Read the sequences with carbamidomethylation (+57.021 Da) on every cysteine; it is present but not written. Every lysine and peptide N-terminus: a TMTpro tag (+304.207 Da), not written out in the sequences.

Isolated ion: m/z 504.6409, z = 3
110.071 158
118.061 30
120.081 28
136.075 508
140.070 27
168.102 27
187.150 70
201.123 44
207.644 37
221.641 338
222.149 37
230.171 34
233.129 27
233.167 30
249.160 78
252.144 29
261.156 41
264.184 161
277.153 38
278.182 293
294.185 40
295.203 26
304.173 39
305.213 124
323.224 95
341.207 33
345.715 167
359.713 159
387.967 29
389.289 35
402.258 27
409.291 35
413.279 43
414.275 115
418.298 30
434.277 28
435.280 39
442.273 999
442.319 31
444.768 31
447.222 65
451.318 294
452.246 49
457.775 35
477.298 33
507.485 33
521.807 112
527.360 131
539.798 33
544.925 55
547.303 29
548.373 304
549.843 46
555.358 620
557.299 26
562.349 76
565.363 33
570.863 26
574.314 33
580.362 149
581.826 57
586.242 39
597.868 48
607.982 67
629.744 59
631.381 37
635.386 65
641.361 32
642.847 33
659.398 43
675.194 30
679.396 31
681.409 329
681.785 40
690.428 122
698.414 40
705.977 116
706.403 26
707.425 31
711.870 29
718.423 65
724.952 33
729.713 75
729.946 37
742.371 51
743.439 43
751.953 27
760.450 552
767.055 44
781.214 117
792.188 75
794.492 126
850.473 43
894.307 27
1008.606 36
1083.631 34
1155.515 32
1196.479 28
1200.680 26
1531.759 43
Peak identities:
110.071 → imm H
136.075 → imm Y
221.641 → b1++
249.160 → int LY-CO
277.153 → int LY
278.182 → b2++
305.213 → cleaved tag
341.207 → y3++
359.713 → b3++
414.275 → a1
442.273 → b1
451.318 → y1
457.775 → b5-H2O++
527.360 → a2
555.358 → b2
562.349 → y2-H2O
580.362 → y2
681.409 → y3
690.428 → a3
718.423 → b3
794.492 → y4
Possible sequences:
1. HLYLTEK 95%
Calculated monoisotopic mass: 1510.9005 Da; Bond coverage: 6 of 6; Protein: E3 ubiquitin-protein ligase UBR4 (UBR4, Q5T4S7); Taxon: Homo sapiens

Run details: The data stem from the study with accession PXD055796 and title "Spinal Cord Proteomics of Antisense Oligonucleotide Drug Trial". The sample analysed here came from Homo sapiens. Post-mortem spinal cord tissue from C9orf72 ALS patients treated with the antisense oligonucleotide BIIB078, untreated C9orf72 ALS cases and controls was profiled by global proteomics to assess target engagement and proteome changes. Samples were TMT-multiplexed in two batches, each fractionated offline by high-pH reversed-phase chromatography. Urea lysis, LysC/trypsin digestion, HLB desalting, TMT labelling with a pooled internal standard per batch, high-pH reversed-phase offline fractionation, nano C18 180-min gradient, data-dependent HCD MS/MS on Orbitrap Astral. Sample details: run type: fraction series; material: spinal cord tissue; extract: high-pH reversed-phase peptide fraction; fraction: 06. The enzyme used for digestion was trypsin. Instrument: Orbitrap Astral; fragmentation: HCD.